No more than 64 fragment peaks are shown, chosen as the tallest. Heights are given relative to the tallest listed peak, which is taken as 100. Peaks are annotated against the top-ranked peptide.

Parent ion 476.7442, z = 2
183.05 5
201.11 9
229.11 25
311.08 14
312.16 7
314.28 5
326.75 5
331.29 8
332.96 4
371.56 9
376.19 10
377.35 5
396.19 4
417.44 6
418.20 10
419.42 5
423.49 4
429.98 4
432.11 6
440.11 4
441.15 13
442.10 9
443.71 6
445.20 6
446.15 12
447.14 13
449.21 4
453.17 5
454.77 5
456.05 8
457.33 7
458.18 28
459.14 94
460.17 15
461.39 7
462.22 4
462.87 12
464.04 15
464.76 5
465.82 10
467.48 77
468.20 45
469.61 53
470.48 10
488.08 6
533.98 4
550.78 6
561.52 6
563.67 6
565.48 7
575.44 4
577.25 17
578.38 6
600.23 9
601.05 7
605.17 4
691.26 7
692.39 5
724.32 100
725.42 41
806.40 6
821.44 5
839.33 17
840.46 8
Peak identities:
| m/z | ion |
|---|---|
| 331.29 | y3 +ALK |
| 446.15 | y4 +D |
| 577.25 | y5 +M |
| 724.32 | y6 +F |
| 839.33 | y7 +D |
| 229.11 | b2 +LD |
| 376.19 | b3 +F |
| 806.40 | b7 |
| 201.11 | a2 |
| 467.48 | prec-H2O(2+) |
| 578.38 | y5+i |
| 725.42 | y6+i |
| 840.46 | y7+i |
Call: LDFMDALK (confident)
Mods: none
Molecular formula: C43H69N9O13S
Precursor mass error: +0.3 ppm
Share of listed intensity explained: 38%
Bonds covered: 6 of 7
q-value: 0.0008
Protein match: Uncharacterized protein (KP509_36G036300, A0A8T2QC39)
Location: 204-211
Organism: Ceratopteris richardii
Observed mass: 951.474 Da
Residues whose order the peaks leave open: A6-L7

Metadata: The sample analysed here came from Ceratopteris richardii. Conditions of this sample: run type: fraction series; material: frond extract; extract: native extract, size exclusion chromatography. The sample was digested using trypsin. The spectra were recorded on Orbitrap Fusion. Fragment tolerance: 0.5 m/z.